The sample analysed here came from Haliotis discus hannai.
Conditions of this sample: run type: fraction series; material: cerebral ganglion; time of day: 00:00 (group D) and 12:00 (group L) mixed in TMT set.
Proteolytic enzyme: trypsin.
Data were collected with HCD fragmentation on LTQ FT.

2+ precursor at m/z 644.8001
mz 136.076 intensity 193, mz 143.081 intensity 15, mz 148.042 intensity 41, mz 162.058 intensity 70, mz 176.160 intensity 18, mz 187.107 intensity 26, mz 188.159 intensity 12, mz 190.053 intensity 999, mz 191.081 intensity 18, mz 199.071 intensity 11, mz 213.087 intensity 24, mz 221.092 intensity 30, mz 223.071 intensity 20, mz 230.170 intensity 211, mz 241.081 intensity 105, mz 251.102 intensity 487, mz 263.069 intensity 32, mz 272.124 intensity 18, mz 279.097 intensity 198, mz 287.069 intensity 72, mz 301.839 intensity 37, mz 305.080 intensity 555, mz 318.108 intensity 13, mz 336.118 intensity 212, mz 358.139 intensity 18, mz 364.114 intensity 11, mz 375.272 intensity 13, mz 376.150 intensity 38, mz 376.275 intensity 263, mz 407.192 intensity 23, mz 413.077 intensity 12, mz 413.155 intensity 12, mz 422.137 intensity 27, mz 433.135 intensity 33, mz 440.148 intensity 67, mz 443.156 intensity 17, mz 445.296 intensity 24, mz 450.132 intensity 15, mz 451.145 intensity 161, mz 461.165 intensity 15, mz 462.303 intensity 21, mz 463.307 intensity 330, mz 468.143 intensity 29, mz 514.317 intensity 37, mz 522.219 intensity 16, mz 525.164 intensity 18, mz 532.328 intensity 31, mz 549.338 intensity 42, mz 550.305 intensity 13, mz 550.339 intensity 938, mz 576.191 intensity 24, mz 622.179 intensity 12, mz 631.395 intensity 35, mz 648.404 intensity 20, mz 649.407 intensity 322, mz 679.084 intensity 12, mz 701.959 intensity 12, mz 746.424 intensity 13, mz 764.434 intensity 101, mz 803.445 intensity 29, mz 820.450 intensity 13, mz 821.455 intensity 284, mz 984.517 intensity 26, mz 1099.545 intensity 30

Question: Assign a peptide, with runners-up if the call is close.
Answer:
  [+42.0106]-M[+15.9949]DYGDVSSK[+229.1629] [99%]

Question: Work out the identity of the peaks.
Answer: imm Y (136.076), a1 (162.058), VS internal (187.107), b1 (190.053), YG internal (221.092), intact tag (230.170), b2-CH4SO (241.081), DY-CO internal (251.102), GDV internal (272.124), DY internal (279.097), b2-H2O (287.069), b2 (305.080), DYG internal (336.118), y1 (376.275), a3 (440.148), y2-H2O (445.296), b3-H2O (450.132), DYGD internal (451.145), b4-CH4SO (461.165), y2 (463.307), b3 (468.143), b4 (525.164), y3-H2O (532.328), y3 (550.339), b5-CH4SO (576.191), b5-H2O (622.179), y4-H2O (631.395), y4 (649.407), y5-H2O (746.424), y5 (764.434), y6-H2O (803.445), y6 (821.455), y7 (984.517), y8 (1099.545)

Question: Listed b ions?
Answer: b1, b2, b3 and b4.

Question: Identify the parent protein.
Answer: Paramyosin (A0A286QYA2), residues 1 to 9.

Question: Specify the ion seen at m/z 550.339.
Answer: At m/z 550.339 the ion is y3, which denotes the last 3 residues (SSK), charge 1+.

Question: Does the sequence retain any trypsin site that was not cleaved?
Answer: None were missed.